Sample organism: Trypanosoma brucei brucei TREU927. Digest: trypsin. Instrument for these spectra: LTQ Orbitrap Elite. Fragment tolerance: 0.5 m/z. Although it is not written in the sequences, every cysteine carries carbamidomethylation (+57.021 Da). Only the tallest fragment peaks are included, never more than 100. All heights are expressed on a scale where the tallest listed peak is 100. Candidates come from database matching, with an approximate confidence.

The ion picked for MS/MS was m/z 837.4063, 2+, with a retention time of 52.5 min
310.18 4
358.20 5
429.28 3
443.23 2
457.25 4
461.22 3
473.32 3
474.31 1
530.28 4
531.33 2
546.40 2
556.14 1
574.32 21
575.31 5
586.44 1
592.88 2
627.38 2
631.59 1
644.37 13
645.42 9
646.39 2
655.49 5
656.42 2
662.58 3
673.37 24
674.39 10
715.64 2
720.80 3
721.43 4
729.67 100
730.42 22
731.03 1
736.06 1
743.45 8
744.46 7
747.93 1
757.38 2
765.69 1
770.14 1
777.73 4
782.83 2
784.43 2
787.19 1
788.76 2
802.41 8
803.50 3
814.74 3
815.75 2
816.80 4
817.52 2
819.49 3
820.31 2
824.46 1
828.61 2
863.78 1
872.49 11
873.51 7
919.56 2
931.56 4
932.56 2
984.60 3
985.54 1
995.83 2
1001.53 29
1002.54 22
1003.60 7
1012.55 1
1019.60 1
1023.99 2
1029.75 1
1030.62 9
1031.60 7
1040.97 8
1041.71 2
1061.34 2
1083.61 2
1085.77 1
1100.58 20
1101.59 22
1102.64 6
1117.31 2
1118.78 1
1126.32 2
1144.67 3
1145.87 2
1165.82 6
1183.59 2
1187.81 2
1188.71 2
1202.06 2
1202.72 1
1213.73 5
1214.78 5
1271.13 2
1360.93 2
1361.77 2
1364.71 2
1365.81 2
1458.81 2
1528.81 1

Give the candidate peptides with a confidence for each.
TDPFLVEEVNGYYK
ID confidence: 99%
Close rivals: nothing close

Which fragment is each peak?
310.18 y2
461.22 b4
473.32 y3
474.31 y3 13C
530.28 y4
574.32 b5
575.31 b5 13C
644.37 y5
655.49 b6-H2O
656.42 b6-H2O 13C
673.37 b6
674.39 b6 13C
729.67 y12++
743.45 y6
802.41 b7
803.50 b7 13C
872.49 y7
873.51 y7 13C
931.56 b8
932.56 b8 13C
1001.53 y8
1002.54 y8 13C
1030.62 b9
1031.60 b9 13C
1100.58 y9
1144.67 b10
1145.87 b10 13C
1213.73 y10
1364.71 b12
1365.81 b12 13C

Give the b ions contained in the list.
b4, b5, b6, b7, b8, b9, b10 and b12.

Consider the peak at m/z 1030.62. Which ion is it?
The signal at m/z 1030.62 is annotated b9: the first 9 residues (TDPFLVEEV), charge 1+.

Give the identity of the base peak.
m/z 729.67 represents y12++, namely the last 12 residues (PFLVEEVNGYYK), charge 2+.